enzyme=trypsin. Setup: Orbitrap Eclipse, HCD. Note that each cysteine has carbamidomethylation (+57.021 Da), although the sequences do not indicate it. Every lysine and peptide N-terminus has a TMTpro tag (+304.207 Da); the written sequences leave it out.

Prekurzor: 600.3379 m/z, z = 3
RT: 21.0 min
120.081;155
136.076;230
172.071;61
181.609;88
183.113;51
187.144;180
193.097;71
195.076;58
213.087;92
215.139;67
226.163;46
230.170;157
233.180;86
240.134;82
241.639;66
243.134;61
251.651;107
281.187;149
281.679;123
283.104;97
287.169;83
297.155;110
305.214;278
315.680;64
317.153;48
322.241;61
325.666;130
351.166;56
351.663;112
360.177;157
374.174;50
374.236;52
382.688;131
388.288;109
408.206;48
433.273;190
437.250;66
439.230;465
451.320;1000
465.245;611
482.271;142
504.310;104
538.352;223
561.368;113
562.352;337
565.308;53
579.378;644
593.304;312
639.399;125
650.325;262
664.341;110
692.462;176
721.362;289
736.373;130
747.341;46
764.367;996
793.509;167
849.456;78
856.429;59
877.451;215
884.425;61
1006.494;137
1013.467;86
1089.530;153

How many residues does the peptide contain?
Length: 10 residues.

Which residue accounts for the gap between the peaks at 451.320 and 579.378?
A difference of 128.058 is observed; it matches glutamine (Q), residue mass 128.059.

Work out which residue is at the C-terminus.
That is lysine (K).

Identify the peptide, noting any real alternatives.
CQGNLETLQK
Match confidence: 99%

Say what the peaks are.
internal GN 172.071 | internal TL-CO 187.144 | internal TL 215.139 | y1²⁺ 226.163 | internal LE 243.134 | y2-NH3²⁺ 281.679 | cleaved tag 305.214 | a1 437.250 | y1 451.320 | b1 465.245 | y2-H2O 561.368 | y2-NH3 562.352 | a2 565.308 | y2 579.378 | b2 593.304 | b3 650.325 | y3 692.462 | a4 736.373 | b4-NH3 747.341 | b4 764.367 | y4 793.509 | a5 849.456 | b5 877.451 | b6 1006.494 | b7-H2O 1089.530